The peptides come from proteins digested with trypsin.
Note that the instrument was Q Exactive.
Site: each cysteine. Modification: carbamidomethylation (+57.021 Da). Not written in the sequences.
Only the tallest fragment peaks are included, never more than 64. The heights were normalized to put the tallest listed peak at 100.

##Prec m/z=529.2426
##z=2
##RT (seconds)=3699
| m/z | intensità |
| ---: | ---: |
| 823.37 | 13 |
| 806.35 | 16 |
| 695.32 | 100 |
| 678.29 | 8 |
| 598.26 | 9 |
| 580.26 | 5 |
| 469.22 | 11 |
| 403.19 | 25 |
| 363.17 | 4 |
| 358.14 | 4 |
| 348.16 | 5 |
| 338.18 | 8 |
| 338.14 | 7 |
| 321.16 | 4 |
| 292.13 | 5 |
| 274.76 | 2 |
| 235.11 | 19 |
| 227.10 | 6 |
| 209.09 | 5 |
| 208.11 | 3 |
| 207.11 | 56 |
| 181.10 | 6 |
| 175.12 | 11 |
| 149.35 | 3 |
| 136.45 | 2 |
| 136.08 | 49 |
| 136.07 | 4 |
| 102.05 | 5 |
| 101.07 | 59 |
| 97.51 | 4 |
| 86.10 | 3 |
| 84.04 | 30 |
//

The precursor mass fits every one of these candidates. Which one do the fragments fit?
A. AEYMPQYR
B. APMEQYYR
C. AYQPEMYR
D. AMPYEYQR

Pick C, AYQPEMYR. Count the b and y ions that match: 2 for A, 2 for B, 9 for C and 1 for D.

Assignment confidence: 0.99
Annotation:
84.04 → immonium E-H2O
101.07 → immonium Q
102.05 → immonium E
136.08 → immonium Y
175.12 → y1
207.11 → a2
209.09 → internal PE-H2O
227.10 → internal PE
235.11 → b2
292.13 → internal YQ
321.16 → y2-NH3
338.18 → y2
348.16 → y5^2
358.14 → internal PEM
363.17 → b3
403.19 → y6-H2O^2
469.22 → y3
580.26 → y4-H2O
598.26 → y4
678.29 → y5-NH3
695.32 → y5
806.35 → y6-NH3
823.37 → y6